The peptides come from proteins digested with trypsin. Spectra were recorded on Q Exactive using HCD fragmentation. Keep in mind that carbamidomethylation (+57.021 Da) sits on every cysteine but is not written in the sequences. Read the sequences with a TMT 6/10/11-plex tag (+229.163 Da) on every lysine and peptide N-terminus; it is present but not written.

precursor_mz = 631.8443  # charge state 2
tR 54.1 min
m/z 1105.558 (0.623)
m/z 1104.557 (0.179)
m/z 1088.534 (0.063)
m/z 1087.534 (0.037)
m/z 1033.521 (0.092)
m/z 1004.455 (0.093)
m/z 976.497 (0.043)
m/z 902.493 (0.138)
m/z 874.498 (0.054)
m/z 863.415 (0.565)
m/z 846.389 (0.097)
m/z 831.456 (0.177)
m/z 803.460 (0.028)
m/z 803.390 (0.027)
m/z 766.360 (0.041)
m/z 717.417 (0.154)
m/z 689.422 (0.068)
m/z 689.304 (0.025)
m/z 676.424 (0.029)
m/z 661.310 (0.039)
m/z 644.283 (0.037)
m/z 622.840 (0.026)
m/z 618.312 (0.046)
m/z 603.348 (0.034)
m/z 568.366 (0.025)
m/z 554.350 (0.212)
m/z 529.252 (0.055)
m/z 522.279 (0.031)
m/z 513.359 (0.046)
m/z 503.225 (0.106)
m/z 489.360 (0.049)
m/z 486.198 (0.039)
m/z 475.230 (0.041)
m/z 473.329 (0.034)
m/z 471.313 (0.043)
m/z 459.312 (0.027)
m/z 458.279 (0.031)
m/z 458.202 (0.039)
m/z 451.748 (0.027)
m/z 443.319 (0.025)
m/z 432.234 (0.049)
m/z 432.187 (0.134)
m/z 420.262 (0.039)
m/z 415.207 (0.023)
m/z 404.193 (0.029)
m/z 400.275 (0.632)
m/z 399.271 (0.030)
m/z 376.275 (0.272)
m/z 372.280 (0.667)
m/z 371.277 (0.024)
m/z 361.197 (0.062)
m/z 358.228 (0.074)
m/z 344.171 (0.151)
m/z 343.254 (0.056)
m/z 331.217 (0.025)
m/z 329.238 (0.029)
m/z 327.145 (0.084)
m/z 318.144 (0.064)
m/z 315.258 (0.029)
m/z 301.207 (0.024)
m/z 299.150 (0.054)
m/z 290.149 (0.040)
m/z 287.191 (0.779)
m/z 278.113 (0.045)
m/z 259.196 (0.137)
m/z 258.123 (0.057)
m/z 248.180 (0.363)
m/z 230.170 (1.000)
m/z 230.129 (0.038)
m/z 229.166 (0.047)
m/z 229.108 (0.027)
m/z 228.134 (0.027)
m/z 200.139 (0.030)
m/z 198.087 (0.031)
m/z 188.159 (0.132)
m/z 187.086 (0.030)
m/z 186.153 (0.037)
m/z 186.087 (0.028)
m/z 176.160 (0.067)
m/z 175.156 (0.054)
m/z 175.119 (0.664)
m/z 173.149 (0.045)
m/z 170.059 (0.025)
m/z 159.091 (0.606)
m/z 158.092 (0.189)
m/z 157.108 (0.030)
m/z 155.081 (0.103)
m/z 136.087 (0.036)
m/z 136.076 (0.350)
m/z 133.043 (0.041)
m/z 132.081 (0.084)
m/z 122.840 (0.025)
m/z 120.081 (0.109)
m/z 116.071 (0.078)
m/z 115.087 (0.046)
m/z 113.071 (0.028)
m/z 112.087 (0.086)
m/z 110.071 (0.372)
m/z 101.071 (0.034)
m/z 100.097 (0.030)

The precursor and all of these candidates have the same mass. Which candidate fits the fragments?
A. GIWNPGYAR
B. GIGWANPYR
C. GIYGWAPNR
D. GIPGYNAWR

Candidate D: GIPGYNAWR.

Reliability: 99%
Annotated peaks:
mz,ion
112.087,R-NH3 immonium
136.076,Y immonium
155.081,internal PG
157.108,y1-H2O
158.092,y1-NH3
159.091,W immonium
175.119,y1
186.087,internal NA
230.129,internal AW-CO
230.170,cleaved tag
258.123,internal AW
259.196,a1
278.113,internal YN
287.191,b1
318.144,internal PGY
344.171,y2-NH3
361.197,y2
372.280,a2
400.275,b2
415.207,y3-NH3
432.187,internal PGYN
432.234,y3
503.225,internal PGYNA
529.252,y4-NH3
554.350,b4
622.840,parent-H2O 2+
689.304,internal PGYNAW
689.422,a5
717.417,b5
766.360,y6
803.460,a6
831.456,b6
846.389,y7-NH3
863.415,y7
874.498,a7
902.493,b7
976.497,y8